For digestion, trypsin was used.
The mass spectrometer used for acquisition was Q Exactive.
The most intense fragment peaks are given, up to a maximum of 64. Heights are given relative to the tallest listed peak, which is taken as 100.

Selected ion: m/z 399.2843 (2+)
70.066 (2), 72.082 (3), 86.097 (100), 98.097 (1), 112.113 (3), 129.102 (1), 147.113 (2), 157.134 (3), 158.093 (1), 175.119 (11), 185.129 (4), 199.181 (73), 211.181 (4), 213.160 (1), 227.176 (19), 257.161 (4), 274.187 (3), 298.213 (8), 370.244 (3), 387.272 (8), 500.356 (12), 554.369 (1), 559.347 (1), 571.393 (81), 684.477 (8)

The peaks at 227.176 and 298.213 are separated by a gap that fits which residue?
The spacing comes out at 71.037. That corresponds to alanine (A), residue mass 71.037.

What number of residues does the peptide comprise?
A total of 7 residues.

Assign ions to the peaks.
{"y1": 175.119, "y2": 274.187, "y3": 387.272, "y4": 500.356, "y5": 571.393, "y6": 684.477, "b2": 227.176, "b3": 298.213, "y1-NH3": 158.093, "y2-NH3": 257.161, "y3-NH3": 370.244, "y5-NH3": 554.369, "a2": 199.181, "internal IA-CO": 157.134, "internal IA": 185.129, "internal LV": 213.160, "immonium V": 72.082, "immonium L/I": 86.097}

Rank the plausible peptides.
LIALLVR [99%]

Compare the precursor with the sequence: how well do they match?
The calculated m/z equals 399.2840; accordingly, the error equals +0.7 ppm.

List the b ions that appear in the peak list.
b2 and b3.

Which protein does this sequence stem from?
Proline--tRNA ligase (proS, Q7N8M7), residues 293 to 299.